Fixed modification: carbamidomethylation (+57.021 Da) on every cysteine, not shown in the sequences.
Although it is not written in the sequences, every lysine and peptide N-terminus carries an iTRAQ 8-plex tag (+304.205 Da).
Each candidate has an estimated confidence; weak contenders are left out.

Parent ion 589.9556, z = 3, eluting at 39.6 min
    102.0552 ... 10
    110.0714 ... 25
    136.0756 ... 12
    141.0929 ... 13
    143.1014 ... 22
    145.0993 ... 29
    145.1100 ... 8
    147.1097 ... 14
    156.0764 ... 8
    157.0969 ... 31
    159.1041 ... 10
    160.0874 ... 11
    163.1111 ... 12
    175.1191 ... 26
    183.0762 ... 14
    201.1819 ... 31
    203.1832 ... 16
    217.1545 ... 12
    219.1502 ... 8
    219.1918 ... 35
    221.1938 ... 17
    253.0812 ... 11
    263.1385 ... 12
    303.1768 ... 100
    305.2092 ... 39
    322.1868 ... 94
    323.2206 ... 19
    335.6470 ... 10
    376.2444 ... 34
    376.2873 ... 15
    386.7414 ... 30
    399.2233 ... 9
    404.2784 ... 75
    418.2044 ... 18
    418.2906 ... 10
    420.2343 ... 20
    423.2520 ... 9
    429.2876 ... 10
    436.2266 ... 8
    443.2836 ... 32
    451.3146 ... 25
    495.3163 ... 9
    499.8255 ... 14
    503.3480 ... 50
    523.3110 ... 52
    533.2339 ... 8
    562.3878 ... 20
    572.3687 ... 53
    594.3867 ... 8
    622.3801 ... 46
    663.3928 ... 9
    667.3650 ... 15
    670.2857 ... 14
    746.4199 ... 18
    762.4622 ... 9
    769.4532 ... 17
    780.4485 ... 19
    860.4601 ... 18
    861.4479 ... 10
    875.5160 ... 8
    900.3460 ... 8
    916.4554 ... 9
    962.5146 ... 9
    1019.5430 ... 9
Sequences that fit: {"AFVFVDN[+0.9840]HDN[+0.9840]QR": 0.95}
Mods: deamidation on N7 and deamidation on N10; Bonds covered: 10 of 11; Order not fixed by the main ion series: D6-N7
What each peak is: 303.1768 is y2; 523.3110 is b2; 622.3801 is b3; 305.2092 is tag ion; 376.2444 is b1; 175.1191 is y1; 110.0714 is imm(H); 418.2044 is y3; 769.4532 is b4; 670.2857 is y5; 335.6470 is y5^2+; 495.3163 is a2; 900.3460 is y7; 594.3867 is a3; 533.2339 is y4

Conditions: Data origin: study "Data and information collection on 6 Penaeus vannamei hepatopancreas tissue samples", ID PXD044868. In terms of species, the sample is from Penaeus vannamei. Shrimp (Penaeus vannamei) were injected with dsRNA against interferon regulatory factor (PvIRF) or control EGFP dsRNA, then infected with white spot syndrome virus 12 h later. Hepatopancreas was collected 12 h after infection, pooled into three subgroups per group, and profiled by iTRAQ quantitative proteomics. The proteins had been digested by trypsin. The data come from Q Exactive HF.